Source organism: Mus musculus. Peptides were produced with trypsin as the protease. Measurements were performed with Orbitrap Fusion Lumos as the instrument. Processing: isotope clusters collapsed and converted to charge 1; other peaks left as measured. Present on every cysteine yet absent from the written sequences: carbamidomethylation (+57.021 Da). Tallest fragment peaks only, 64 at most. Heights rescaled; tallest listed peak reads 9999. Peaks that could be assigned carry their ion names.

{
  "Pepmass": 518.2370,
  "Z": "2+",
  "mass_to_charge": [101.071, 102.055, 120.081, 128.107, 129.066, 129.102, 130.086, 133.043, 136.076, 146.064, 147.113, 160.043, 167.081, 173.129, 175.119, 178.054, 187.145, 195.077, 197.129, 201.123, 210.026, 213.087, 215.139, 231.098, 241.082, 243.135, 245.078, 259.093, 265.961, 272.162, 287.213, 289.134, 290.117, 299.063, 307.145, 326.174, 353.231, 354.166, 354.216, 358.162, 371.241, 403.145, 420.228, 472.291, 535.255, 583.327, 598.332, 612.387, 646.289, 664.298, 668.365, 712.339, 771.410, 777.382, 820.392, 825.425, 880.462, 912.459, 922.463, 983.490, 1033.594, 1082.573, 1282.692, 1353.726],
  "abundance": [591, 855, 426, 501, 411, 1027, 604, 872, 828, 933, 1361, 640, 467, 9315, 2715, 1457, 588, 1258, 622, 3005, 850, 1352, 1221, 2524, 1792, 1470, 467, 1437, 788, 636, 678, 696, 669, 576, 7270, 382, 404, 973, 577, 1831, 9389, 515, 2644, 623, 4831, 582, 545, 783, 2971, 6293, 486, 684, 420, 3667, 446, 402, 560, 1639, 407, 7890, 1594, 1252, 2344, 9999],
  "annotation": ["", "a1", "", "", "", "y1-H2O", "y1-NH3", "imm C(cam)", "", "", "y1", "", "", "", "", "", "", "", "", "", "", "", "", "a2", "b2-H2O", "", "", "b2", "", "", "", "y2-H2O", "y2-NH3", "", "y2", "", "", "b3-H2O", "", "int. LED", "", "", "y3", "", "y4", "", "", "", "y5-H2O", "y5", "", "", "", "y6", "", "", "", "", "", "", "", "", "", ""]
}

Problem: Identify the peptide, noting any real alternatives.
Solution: EELEDICK
Chance of being right: 0.99